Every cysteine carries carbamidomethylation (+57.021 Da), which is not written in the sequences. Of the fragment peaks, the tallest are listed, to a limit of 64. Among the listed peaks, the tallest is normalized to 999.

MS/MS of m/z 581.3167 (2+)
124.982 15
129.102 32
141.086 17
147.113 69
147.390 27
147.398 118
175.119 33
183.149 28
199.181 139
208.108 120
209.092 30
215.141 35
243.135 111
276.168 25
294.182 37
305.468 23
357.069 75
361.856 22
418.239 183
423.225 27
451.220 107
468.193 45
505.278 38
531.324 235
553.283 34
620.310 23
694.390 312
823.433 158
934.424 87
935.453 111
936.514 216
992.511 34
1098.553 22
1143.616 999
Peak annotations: 175.119 (y1 +R); 276.168 (y2 +T); 418.239 (y4 +AA); 531.324 (y5 +I); 694.390 (y6 +Y); 823.433 (y7 +E); 936.514 (y8 +L); 208.108 (b2-H2O); 209.092 (b2-NH3); 451.220 (b4-NH3)
Call: QPLEYIAATR
Confidence: 0.99
Modified residues: none | Elemental formula: C52H84N14O16 | Precursor mass error: -0.1 ppm | Intensity explained: 40% | Order not shown by the fragments: Q1-P2

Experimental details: The study's record names Spodoptera frugiperda and Trichoplusia ni. Proteogenomic resource study building genome assemblies and gene predictions for the insect cell lines Sf21 (Spodoptera frugiperda) and High Five (Trichoplusia ni). Deep proteomes of each cell line were acquired to validate predicted genes; there is no experimental treatment. Experimental condition: strain: High Five; material: cells; extract: tryptic peptides, high pH reversed-phase prefractionated; method: MaxQuant Andromeda peak list, HCD FTMS. Protease: trypsin. Multiply charged fragments may be listed at their singly charged m/z, since the data were charge-deconvoluted.